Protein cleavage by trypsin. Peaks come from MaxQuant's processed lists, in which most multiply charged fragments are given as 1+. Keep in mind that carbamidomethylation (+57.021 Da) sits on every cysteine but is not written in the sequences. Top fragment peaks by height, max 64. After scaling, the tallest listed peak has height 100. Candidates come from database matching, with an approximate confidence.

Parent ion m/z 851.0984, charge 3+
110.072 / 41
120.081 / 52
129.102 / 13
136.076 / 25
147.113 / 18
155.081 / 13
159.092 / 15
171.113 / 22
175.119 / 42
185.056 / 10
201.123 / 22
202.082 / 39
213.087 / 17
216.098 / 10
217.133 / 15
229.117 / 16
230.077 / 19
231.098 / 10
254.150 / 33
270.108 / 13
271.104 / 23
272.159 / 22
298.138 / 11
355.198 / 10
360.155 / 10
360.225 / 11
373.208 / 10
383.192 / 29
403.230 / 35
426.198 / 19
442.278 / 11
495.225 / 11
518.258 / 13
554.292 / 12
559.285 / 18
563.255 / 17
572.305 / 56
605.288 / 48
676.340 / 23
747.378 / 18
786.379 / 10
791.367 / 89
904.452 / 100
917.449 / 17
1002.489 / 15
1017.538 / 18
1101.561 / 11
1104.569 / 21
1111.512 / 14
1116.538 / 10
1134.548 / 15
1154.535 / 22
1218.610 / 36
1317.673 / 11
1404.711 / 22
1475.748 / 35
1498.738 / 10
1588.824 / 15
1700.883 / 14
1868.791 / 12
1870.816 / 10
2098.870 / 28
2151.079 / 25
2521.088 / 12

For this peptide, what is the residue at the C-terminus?
Arginine, written R.

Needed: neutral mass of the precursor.
First m/z − 1.00728, then × 3: 2550.273 Da.

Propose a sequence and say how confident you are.
- LGTEPAEQHLASVNSILWSDVER [99%]

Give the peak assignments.
110.072 is immonium H; 159.092 is immonium W; 171.113 is b_2; 175.119 is y_1; 201.123 is int SI; 202.082 is int NS; 213.087 is int TE-H2O; 229.117 is int VE; 231.098 is int TE; 254.150 is b_3-H2O; 272.159 is b_3; 298.138 is int EPA; 383.192 is b_4-H2O; 403.230 is y_3; 426.198 is int PAEQ; 518.258 is y_4; 563.255 is int PAEQH; 605.288 is y_5; 676.340 is int PAEQHL; 791.367 is y_6; 904.452 is y_7; 1017.538 is y_8; 1104.569 is y_9; 1218.610 is y_10; 1317.673 is y_11; 1404.711 is y_12; 1475.748 is y_13; 1588.824 is y_14; 2151.079 is y_19